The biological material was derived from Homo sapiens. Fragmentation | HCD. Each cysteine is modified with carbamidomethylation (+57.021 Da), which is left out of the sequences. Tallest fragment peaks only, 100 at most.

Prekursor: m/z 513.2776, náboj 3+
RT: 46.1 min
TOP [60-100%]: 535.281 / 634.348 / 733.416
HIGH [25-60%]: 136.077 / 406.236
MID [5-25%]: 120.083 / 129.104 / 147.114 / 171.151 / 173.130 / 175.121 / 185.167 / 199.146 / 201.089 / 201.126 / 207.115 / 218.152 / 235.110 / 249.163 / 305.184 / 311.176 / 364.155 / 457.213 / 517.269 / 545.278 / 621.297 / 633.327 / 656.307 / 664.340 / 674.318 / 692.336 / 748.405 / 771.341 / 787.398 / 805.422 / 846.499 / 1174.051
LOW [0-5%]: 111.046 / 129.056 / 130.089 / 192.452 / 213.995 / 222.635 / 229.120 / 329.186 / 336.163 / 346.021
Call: YAESIGAIVVETSAK, 0.99
Molecular formula: C68H112N16O24
Theoretical neutral mass: 1536.8035 Da
Precursor error: +4.8 ppm
Protein match: Ras-related protein Rab-31 (RAB31, Q13636)
Position in protein: 137-151
Precursor neutral mass: 1536.811 Da
Stretches of unproven order: Y1-A2, S4-G6
Interpreted peaks:
147.114 → y_1
218.152 → y_2
305.184 → y_3
406.236 → y_4
535.281 → y_5
634.348 → y_6
733.416 → y_7
846.499 → y_8
235.110 → b_2
364.155 → b_3
621.297 → b_6
692.336 → b_7
805.422 → b_8
129.104 → y_1-18
130.089 → y_1-17
201.126 → y_2-17
517.269 → y_5-18
674.318 → b_7-18
787.398 → b_8-18
207.115 → a_2
336.163 → a_3
664.340 → a_7
171.151 → int VV-28
199.146 → int VV
201.089 → int AE
229.120 → int VE
329.186 → int SIGA
136.077 → imm. Y